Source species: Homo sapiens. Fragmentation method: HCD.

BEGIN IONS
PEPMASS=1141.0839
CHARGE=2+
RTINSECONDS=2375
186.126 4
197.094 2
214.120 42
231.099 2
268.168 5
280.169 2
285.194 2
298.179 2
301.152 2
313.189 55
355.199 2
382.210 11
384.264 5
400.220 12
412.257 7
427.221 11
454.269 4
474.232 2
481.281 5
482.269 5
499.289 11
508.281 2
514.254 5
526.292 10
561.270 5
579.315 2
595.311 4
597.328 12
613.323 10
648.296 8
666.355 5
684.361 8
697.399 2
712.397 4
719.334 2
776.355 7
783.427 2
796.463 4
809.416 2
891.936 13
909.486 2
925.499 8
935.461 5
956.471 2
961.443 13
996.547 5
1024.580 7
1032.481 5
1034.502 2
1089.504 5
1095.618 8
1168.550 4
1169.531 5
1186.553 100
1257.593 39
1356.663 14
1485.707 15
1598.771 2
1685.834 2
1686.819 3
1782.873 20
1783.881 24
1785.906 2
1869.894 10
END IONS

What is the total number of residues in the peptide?
The peptide has 24 residues.

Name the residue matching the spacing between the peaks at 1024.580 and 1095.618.
Spacing 71.038 -> alanine (A), residue mass 71.037.

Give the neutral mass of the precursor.
By the relation M = (m/z − 1.00728) × 2, M is 2280.153 Da.

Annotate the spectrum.
231.099 y2, 474.232 y4, 561.270 y5, 648.296 y6, 719.334 y7, 776.355 y8, 961.443 y10, 1032.481 y11, 1089.504 y12, 1186.553 y13, 1257.593 y14, 1356.663 y15, 1485.707 y16, 1598.771 y17, 1685.834 y18, 1782.873 y19, 891.936 y19²⁺, 1869.894 y20, 935.461 y20²⁺, 1034.502 y22²⁺, 214.120 b2, 313.189 b3, 412.257 b4, 499.289 b5, 796.463 b8, 925.499 b9, 1024.580 b10, 1095.618 b11, 1168.550 y13-H2O, 1169.531 y13-NH3, 197.094 b2-NH3, 481.281 b5-H2O, 482.269 b5-NH3, 579.315 b6-NH3, 666.355 b7-NH3, 186.126 a2, 285.194 a3, 384.264 a4, 268.168 VAP internal, 280.169 PSL-H2O internal, 298.179 PSL internal, 400.220 NVVS internal, 427.221 PSLE internal, 526.292 PSLEV internal, 597.328 PSLEVA internal, 1783.881 y19+i

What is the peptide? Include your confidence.
1. VNVVSPSLEVAPGAGQGASSSRPD [near certain, 99%]

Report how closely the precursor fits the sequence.
The calculated value is m/z 1141.0746, and the resulting error is +8.2 ppm.

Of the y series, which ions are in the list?
y2, y4, y5, y6, y7, y8, y10, y11, y12, y13, y14, y15, y16, y17, y18, y19, y20 and y22.